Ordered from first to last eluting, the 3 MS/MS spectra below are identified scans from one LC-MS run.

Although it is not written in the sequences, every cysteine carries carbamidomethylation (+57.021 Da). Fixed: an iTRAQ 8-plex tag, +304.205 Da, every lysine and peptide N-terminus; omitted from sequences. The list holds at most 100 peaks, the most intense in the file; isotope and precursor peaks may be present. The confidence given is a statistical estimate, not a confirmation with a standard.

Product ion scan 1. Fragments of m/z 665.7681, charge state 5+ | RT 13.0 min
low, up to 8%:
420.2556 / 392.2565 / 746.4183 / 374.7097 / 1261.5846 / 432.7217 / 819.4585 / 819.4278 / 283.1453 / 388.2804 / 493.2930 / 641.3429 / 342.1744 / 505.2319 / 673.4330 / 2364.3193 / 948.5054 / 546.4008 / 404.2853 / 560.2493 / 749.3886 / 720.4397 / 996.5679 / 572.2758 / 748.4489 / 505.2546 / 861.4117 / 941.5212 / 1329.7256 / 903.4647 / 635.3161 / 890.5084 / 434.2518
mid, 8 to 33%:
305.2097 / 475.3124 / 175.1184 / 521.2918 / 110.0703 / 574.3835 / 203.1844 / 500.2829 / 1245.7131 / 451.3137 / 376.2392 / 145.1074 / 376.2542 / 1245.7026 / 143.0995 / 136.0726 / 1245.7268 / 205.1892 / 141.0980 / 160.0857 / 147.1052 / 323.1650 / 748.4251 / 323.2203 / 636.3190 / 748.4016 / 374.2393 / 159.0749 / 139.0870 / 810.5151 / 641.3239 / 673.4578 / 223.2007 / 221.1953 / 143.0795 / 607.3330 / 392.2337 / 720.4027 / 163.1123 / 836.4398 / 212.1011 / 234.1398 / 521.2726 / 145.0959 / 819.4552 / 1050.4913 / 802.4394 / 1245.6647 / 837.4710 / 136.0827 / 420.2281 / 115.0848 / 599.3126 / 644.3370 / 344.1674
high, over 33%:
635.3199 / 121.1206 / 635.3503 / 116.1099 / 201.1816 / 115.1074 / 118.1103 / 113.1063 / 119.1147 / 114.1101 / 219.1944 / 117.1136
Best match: SENLAAASADNIDAKPESKPIDR, highly likely
What each peak is:
113.1063	tag reporter
114.1101	tag reporter
115.1074	tag reporter
116.1099	tag reporter
117.1136	tag reporter
118.1103	tag reporter
119.1147	tag reporter
121.1206	tag reporter
175.1184	y1
493.2930	a2
500.2829	y4
521.2918	b2
607.3330	a3
635.3199	b3
636.3190	b3 isotope
748.4251	b4
802.4394	b5-NH3
819.4552	b5
890.5084	b6
1245.7131	y8
2364.3193	y16

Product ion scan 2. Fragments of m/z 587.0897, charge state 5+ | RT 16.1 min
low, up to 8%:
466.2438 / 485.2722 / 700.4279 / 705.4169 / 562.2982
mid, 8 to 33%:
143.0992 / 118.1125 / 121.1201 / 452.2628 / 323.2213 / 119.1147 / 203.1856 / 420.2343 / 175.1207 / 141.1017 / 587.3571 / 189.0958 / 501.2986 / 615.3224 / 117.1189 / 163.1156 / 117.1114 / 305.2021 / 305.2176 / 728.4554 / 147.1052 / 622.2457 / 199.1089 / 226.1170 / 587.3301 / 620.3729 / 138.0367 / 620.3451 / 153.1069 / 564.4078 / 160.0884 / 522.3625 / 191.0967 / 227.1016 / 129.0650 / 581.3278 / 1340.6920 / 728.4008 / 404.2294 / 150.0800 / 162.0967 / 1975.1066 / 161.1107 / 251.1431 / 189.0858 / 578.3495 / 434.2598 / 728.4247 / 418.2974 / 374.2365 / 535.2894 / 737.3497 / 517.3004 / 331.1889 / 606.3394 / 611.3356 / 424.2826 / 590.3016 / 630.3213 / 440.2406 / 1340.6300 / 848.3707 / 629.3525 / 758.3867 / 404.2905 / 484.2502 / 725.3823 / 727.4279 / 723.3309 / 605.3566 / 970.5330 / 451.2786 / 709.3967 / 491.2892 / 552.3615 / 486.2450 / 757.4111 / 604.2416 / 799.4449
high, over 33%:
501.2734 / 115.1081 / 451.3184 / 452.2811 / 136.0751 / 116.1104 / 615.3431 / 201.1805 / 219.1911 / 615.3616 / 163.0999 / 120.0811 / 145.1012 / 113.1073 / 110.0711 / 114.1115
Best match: FYLAGNPEEEHPETQQQQPQTR, highly likely
What each peak is:
110.0711	imm(H)
113.1073	tag reporter
114.1115	tag reporter
115.1081	tag reporter
116.1104	tag reporter
117.1114	tag reporter
117.1189	tag reporter
118.1125	tag reporter
119.1147	tag reporter
121.1201	tag reporter
136.0751	imm(Y)
175.1207	y1
251.1431	y4²⁺
404.2294	y3
424.2826	a1
452.2811	b1
484.2502	y4-NH3
501.2734	y4
611.3356	y5-H2O
615.3431	b2
622.2457	internal-PEEEH
700.4279	a3
728.4247	b3
970.5330	b6
1340.6300	y11

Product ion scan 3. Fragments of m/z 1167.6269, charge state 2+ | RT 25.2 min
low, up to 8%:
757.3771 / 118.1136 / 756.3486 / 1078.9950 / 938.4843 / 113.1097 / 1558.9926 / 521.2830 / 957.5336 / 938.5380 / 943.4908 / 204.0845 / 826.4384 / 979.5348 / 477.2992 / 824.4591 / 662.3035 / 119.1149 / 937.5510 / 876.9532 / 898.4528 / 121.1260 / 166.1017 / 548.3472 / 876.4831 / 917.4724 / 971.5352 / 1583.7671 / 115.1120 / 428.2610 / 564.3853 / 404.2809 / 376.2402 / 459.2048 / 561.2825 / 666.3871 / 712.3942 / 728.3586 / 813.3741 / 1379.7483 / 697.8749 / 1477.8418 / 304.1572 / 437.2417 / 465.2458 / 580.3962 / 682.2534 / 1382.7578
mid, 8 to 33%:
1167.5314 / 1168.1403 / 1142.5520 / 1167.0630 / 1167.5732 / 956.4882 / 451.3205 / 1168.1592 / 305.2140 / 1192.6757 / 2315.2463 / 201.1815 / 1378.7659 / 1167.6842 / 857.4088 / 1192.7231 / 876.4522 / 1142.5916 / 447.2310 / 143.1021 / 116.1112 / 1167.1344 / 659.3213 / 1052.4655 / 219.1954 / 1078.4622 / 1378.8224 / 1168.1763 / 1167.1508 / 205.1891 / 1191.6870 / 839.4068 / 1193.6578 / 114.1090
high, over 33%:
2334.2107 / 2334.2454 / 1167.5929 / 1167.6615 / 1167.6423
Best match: CQYTVWPGTLTGSQK, highly likely
What each peak is:
113.1097	tag reporter
114.1090	tag reporter
115.1120	tag reporter
116.1112	tag reporter
118.1136	tag reporter
119.1149	tag reporter
305.2140	whole tag
437.2417	a1
451.3205	y1
465.2458	b1
728.3586	a3
839.4068	b4-H2O
857.4088	b4
937.5510	y6
938.4843	b5-H2O
956.4882	b5
1142.5520	b6
1192.6757	y9
1378.7659	y10
1477.8418	y11
2334.2454	precursor

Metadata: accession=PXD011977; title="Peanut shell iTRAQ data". In terms of species, the sample is from Arachis hypogaea. The sample: run type: fraction series; material: shell; extract: high-pH reversed-phase peptide fraction; itraq channels: mixed treatment conditions. Digest: trypsin. For these measurements the instrument was TripleTOF 5600.